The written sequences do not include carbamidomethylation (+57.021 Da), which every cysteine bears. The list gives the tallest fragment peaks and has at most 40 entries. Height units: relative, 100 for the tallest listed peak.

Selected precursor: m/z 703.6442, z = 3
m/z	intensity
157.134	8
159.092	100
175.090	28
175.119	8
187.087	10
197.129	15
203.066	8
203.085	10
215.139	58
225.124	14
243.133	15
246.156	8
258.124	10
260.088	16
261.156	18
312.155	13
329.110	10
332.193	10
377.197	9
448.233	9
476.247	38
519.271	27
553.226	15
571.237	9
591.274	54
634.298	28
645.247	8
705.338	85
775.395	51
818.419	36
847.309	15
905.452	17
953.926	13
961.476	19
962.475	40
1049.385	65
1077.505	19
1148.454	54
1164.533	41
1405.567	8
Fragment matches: y2 +NK (261.156) | y3 +A (332.193) | y5 +GS (476.247) | y6 +D (591.274) | y8 +AI (775.395) | y9 +W (961.476) | y17 2+ (953.926) | b2 +AM (203.085) | b9 (1049.385) | b10 +V (1148.454) | b12 +WA (1405.567) | a2 (175.090) | internal SD (203.066) | internal WA (258.124) | internal DGS (260.088) | Imm-W (159.092)
Assignment: AMSDERDEDVWAIDGSANK
ID confidence: confident, 99%
Modifications: none; Formula: C86H133N25O35S; Precursor error: -0.4 ppm; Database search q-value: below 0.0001; From protein: GCN5-related N-acetyltransferase (Pden_4101, A1B9H3); Organism: Paracoccus denitrificans; Precursor neutral mass: 2107.911 Da; Residues whose order the peaks leave open: A1-M2, S3-D9, G15-S16, N18-K19

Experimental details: Species of origin: Paracoccus denitrificans PD1222. Conditions of this sample: strain: PD1222; material: cells; time: mid-exponential phase; extract: SDS lysate, tryptic peptides (SP3). Enzyme: trypsin. Instrument | Q Exactive.